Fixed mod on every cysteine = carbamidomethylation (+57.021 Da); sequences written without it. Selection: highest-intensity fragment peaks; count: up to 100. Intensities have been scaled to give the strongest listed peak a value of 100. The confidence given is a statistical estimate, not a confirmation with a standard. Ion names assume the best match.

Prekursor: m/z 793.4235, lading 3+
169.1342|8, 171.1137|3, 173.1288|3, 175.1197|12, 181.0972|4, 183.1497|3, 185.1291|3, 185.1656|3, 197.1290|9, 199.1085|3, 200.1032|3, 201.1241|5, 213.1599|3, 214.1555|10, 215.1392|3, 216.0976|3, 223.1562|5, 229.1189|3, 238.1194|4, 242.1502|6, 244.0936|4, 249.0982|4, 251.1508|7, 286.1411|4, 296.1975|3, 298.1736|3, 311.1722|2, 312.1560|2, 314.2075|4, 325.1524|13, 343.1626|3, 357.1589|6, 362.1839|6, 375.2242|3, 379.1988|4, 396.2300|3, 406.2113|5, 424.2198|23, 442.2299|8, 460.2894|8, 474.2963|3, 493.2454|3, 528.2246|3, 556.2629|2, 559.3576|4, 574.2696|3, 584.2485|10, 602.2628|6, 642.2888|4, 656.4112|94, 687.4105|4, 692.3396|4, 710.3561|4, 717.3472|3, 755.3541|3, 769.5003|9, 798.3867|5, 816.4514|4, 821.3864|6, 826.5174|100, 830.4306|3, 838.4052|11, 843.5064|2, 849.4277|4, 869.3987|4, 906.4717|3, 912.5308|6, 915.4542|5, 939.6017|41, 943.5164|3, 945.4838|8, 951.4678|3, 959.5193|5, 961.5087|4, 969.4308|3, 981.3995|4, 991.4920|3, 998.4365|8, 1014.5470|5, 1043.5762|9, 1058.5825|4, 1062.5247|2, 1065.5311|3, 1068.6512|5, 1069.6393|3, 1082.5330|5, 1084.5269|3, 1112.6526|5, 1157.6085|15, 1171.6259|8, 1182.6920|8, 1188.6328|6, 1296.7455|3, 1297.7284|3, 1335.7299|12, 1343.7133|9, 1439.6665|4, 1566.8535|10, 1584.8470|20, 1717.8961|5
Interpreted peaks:
169.1342  internal-PV-CO
171.1137  internal-IG
173.1288  internal-TV-CO
175.1197  y1
181.0972  internal-PT-H2O
185.1291  internal-AL
197.1290  internal-PV
199.1085  internal-PT
201.1241  internal-TV
216.0976  internal-NE-CO
244.0936  internal-NE
325.1524  b4-H2O
343.1626  b4
357.1589  internal-VCP
424.2198  b5-H2O
442.2299  b5
460.2894  y4
559.3576  y5
574.2696  a6
584.2485  b6-H2O
602.2628  b6
656.4112  y6
769.5003  y7
798.3867  b8
826.5174  y8
939.6017  y9
1068.6512  y10
1082.5330  b11
1182.6920  y11
1296.7455  y12
1439.6665  b14
Call: SGPTVCPVGNLNNEIGLPVTALR
ID confidence: almost certain, 99%
Other candidates: n/a
Precursor mass error: +2.6 ppm; Intensity explained: 55%; From protein: UDP-N-acetylmuramoyl-tripeptide--D-alanyl-D-alanine ligase (murF1, A0ABY3Z9R9); Taxon: Streptomyces rimosus

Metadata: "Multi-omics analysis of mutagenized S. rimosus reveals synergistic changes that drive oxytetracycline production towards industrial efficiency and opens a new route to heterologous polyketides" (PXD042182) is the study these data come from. Taxonomy: Streptomyces rimosus subsp. rimosus. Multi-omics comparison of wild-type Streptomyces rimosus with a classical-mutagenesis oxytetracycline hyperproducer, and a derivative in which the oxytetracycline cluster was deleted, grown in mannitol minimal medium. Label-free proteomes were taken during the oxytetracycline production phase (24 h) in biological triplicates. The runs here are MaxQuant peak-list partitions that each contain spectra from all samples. Glass-bead lysis in ammonium bicarbonate, trifluoroethanol, DTT/iodoacetamide, trypsin digestion, SepPak cleanup; nanoLC C18 67 min gradient on Q Exactive Plus, data-dependent top 10 HCD; MaxQuant label-free quantification. Sample details: material: cells. Proteins were subjected to digestion with trypsin. Fragments with a clear isotope pattern were recalculated as singly charged ions.